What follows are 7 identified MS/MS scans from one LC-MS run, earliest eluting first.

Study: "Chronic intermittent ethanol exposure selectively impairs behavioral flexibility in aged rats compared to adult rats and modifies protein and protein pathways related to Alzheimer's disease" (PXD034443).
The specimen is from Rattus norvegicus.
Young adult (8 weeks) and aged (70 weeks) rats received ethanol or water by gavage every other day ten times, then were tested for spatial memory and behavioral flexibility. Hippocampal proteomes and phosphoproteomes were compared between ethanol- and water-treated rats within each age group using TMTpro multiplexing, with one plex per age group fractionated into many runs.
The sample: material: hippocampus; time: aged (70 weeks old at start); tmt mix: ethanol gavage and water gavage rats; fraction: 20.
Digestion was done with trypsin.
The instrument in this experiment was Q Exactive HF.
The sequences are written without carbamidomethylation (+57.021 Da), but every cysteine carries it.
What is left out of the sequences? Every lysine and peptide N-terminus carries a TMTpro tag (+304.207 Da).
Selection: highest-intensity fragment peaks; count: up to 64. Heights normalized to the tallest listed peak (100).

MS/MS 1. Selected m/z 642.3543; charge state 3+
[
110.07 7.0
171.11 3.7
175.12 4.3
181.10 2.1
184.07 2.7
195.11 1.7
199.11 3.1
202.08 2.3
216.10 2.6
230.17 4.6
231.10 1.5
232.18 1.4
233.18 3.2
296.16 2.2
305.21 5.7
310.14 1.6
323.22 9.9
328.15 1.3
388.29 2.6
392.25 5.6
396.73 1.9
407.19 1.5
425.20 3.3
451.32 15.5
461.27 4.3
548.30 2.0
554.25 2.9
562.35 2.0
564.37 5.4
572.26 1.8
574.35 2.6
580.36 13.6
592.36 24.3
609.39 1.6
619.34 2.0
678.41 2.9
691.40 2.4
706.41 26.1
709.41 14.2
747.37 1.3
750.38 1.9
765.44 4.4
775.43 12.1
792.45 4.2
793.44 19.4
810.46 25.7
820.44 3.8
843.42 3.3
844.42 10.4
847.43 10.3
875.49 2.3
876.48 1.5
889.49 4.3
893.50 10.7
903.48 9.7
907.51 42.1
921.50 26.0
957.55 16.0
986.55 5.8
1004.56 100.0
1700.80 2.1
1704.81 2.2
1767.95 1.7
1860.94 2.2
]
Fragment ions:
1004.56	y6
907.51	y5
706.41	b4
921.50	b6
810.46	y4
592.36	b3
793.44	b5
451.32	y1
709.41	y3
580.36	y2
775.43	b5-H2O
893.50	a6
903.48	b6-H2O
986.55	y6-H2O
305.21	intact tag
392.25	b1
564.37	a3
765.44	a5
889.49	y5-H2O
461.27	b2-H2O
792.45	y4-H2O
171.11	PT-CO internal
425.20	PPTE internal
199.11	PT internal
554.25	PPTEE internal
678.41	a4
184.07	NS-H2O internal
216.10	SQ internal
574.35	b3-H2O
691.40	y3-H2O
202.08	NS internal
296.16	PPT internal
181.10	PT-H2O internal
562.35	y2-H2O
195.11	PP internal
310.14	PTE-H2O internal
231.10	TE internal
328.15	PTE internal
Candidate: SSLNSQPPTEEK
Conf.: secure, 99%
Modifications: only the fixed ones
Intensity explained: 80%
Bond coverage: 10 of 11
Species: Rattus norvegicus
Order not shown by the fragments: S2-L3

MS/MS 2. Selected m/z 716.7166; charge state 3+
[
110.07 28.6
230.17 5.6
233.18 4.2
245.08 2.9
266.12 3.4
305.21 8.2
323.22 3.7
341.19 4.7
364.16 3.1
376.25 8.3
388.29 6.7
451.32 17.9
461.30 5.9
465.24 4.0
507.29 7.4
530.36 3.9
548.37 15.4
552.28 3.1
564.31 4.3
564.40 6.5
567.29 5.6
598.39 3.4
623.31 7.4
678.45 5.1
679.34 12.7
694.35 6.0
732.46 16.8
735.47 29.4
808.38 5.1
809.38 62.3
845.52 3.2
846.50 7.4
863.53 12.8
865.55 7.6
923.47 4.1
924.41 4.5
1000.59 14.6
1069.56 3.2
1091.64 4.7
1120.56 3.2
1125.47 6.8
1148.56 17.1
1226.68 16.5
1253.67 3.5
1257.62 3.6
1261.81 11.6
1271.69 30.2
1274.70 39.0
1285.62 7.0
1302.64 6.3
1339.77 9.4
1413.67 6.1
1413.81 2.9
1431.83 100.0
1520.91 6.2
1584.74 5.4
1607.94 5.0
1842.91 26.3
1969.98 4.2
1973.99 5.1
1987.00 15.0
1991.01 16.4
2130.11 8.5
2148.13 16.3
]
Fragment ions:
809.38	b5
735.47	y4
110.07	imm(H)
451.32	y1
1148.56	b8
1226.68	y8
2148.13	precursor
1000.59	y6
863.53	y5
1339.77	y9
305.21	intact tag
623.31	b3
846.50	y5-NH3
1285.62	b9
564.40	y2
1413.67	b10
694.35	b4
1584.74	b12
678.45	y3
465.24	b1
1257.62	a9
1120.56	a8
552.28	b2
364.16	PEH internal
Candidate: CSAADLPEHQGNLK
Conf.: secure, 99%
Modifications: only the fixed ones
Intensity explained: 41%
Bond coverage: 12 of 13
Species: Rattus norvegicus
Order not shown by the fragments: P7-E8
Further peaks fit a co-eluting peptide: AMGDEDSDESGGGSPKPSPK (4+, m/z 715.87): b2 507.29, y2 548.37, b3 564.31, b4 679.34, y4 732.46, b5 808.38, b8 1125.47, y6 1261.81

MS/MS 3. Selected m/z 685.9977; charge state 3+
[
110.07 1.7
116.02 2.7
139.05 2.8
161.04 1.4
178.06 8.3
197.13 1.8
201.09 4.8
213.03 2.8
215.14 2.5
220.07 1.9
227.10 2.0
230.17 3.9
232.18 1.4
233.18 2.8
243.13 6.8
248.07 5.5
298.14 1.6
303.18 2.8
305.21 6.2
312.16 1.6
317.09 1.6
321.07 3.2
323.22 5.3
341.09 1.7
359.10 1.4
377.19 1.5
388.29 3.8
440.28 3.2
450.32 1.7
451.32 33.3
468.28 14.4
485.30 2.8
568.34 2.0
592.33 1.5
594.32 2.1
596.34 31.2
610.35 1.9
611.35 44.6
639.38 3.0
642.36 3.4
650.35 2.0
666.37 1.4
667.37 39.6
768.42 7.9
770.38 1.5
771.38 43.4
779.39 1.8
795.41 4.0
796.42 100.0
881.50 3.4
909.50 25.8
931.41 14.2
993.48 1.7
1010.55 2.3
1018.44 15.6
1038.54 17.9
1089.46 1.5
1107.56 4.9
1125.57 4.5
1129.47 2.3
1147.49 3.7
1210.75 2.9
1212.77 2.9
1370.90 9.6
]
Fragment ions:
796.42	b4
611.35	y2
771.38	y3
667.37	b3
451.32	y1
596.34	b2
909.50	b5
1038.54	b6
1018.44	y5
468.28	b1
931.41	y4
768.42	a4
243.13	EL internal
305.21	intact tag
248.07	SC internal
1107.56	b7-H2O
201.09	AE internal
1125.57	b7
1147.49	y6
881.50	a5
321.07	CC internal
440.28	a1
639.38	a3
215.14	EL-CO internal
1129.47	y6-H2O
1010.55	a6
594.32	y2-NH3
568.34	a2
650.35	b3-NH3
220.07	SC-CO internal
779.39	b4-NH3
Candidate: YQAELESCCCK
Conf.: secure, 99%
Modifications: only the fixed ones
Intensity explained: 83%
Bond coverage: 10 of 10
Species: Rattus norvegicus
Order not shown by the fragments: none

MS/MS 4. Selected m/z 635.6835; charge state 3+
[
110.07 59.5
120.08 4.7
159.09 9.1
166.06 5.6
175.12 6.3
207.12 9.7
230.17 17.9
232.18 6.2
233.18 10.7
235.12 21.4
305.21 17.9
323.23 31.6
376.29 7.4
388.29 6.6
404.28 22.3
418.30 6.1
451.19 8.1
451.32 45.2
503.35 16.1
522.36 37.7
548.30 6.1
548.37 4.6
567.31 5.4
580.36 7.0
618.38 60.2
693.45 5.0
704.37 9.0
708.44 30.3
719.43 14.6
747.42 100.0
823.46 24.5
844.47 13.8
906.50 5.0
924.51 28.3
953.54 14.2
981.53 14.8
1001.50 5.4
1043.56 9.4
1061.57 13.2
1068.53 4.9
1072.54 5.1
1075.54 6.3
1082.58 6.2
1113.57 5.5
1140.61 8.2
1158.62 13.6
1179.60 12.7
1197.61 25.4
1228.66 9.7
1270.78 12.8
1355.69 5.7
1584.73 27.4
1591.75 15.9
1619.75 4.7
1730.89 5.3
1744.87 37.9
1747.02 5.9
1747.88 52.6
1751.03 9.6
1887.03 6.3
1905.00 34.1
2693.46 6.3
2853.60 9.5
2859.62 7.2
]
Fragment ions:
110.07	imm(H)
451.32	y1
305.21	intact tag
704.37	b3
580.36	y2
1075.54	b6
567.31	b2
693.45	y3
120.08	imm(F)
Candidate: FDHLEEHLEK
Conf.: probable, 90%
Modifications: only the fixed ones
Intensity explained: 15%
Bond coverage: 6 of 9
Species: Rattus norvegicus
Order not shown by the fragments: F1-D2, L4-E6

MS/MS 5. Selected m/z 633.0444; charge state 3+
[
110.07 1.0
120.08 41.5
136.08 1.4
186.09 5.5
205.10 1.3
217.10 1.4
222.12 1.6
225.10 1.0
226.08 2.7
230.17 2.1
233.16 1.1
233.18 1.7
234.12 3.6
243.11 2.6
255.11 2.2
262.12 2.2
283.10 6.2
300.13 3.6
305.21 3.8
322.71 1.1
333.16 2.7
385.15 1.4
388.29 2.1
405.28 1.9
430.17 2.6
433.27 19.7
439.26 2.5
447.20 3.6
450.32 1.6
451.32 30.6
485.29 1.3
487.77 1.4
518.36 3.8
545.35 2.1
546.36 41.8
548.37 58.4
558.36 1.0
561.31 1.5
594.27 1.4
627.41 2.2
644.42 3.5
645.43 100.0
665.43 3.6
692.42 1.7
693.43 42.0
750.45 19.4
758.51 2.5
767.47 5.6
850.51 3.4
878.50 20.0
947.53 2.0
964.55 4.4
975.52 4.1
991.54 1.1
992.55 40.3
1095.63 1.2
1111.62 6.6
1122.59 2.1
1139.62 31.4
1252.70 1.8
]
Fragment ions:
645.43	y3
548.37	y2
693.43	b3
546.36	b2
120.08	imm(F)
992.55	b6
1139.62	b7
451.32	y1
878.50	b5
433.27	b1
750.45	b4
1111.62	a7
186.09	GQ internal
964.55	a6
975.52	b6-NH3
305.21	intact tag
518.36	a2
234.12	NF-CO internal
447.20	FGQN internal
665.43	a3
300.13	GQN internal
850.51	a5
333.16	FGQ internal
243.11	QN internal
758.51	y4
627.41	y3-H2O
262.12	NF internal
1122.59	b7-NH3
405.28	a1
1252.70	b8
205.10	FG internal
Candidate: QIFGQNFIPPK
Conf.: secure, 99%
Modifications: only the fixed ones
Intensity explained: 90%
Bond coverage: 10 of 10
Species: Rattus norvegicus
Order not shown by the fragments: none

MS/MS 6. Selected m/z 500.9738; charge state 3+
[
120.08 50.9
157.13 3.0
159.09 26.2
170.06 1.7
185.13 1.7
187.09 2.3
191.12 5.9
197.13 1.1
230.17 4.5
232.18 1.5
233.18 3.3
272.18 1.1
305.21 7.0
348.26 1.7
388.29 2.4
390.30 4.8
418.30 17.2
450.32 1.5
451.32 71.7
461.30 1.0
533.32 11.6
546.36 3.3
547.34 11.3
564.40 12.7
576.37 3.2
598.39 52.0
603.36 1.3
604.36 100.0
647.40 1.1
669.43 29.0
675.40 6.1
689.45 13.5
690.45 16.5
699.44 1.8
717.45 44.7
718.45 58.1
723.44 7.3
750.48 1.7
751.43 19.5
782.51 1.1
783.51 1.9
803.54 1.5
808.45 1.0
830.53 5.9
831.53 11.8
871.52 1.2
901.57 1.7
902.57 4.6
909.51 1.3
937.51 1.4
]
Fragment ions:
604.36	b3
451.32	y1
120.08	imm(F)
159.09	imm(W)
751.43	b4
418.30	b1
564.40	y2
533.32	b2
723.44	a4
305.21	intact tag
390.30	a1
576.37	a3
750.48	y3
937.51	b5
909.51	a5
Candidate: LDAFWLK
Conf.: secure, 99%
Modifications: only the fixed ones
Intensity explained: 53%
Bond coverage: 6 of 6
Species: Rattus norvegicus
Order not shown by the fragments: none

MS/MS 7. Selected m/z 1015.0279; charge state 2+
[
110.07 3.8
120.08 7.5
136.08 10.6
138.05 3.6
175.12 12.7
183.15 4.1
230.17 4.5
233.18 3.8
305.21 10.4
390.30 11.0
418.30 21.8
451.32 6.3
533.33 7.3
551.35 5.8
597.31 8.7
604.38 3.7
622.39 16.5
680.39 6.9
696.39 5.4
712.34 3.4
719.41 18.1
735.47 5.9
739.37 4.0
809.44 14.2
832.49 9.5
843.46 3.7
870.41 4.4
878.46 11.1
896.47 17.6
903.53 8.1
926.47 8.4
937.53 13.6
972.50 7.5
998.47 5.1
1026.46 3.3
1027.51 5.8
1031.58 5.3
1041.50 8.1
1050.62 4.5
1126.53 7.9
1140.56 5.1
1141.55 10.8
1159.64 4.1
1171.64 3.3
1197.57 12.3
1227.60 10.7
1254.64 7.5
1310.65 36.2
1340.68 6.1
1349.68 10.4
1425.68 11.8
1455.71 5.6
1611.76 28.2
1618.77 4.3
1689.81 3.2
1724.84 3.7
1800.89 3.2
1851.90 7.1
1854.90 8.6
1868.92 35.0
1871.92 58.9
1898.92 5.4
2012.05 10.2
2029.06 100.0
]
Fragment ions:
1310.65	y11
1611.76	y13
418.30	b1
719.41	b3
175.12	y1
1197.57	y10
1425.68	y12
390.30	a1
136.08	imm(Y)
305.21	intact tag
832.49	b4
903.53	b5
1126.53	y9
1031.58	b6
998.47	y8
870.41	y7
1159.64	b7
739.37	y6
604.38	b2
Candidate: IWDLAQQMSLNSYR
Conf.: secure, 99%
Modifications: only the fixed ones
Intensity explained: 31%
Bond coverage: 9 of 13
Species: Rattus norvegicus
Order not shown by the fragments: S9-Y13
Further peaks fit a co-eluting peptide: EVFESMNLTAYDLSVDTLDVHADR (3+, m/z 1015.50): b2 533.33, y5 597.31, b3 680.39, y6 712.34, b4 809.44, b5 896.47, y8 926.47, b6 1027.51, y9 1041.50, y10 1140.56, b7 1141.55, y11 1227.60, b8 1254.64, y12 1340.68, y13 1455.71, y14 1618.77, y15 1689.81